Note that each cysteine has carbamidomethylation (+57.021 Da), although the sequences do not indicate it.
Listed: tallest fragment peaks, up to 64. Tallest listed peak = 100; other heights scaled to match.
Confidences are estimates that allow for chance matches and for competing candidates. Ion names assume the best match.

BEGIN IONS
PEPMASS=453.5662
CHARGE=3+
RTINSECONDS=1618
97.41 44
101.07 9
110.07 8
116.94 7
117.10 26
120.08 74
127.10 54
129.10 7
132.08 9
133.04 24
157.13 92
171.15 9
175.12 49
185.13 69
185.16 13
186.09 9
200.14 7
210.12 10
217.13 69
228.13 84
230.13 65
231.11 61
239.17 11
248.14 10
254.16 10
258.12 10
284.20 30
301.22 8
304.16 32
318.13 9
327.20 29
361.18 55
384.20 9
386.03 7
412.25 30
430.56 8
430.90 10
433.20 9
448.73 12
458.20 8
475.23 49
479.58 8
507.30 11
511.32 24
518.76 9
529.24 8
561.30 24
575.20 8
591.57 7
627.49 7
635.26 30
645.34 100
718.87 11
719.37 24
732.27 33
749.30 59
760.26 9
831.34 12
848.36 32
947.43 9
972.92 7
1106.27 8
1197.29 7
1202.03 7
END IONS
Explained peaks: 175.12 is y1, 304.16 is y2, 361.18 is y3, 475.23 is y4, 635.26 is y5, 318.13 is y5(2+), 749.30 is y6, 848.36 is y7, 947.43 is y8, 185.13 is b2, 284.20 is b3, 412.25 is b4, 511.32 is b5, 458.20 is y4-17, 732.27 is y6-17, 831.34 is y7-17, 529.24 is y9-18(2+), 157.13 is a2, 327.20 is VQV internal, 101.07 is Imm-Q, 133.04 is Imm-C(cam)
First choice: ALVQVVNCNGER
Probability correct: 99%
Modifications: only the fixed ones
Monoisotopic mass: 1357.6772 Da
Intensity explained: 43%
Bond coverage: 10 of 11
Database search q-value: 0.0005
Observed mass: 1357.677 Da
Order taken from the database: A1-L2

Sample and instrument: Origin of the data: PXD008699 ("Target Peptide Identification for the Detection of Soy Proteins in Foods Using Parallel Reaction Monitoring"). The analysed material came from Glycine max. Recorded for this sample: material: seed (soy ingredient); extract: Tris-HCl urea DTT PVPP buffer, tryptic digest. The protease used was trypsin. Note that the data were acquired on Q Exactive with HCD fragmentation.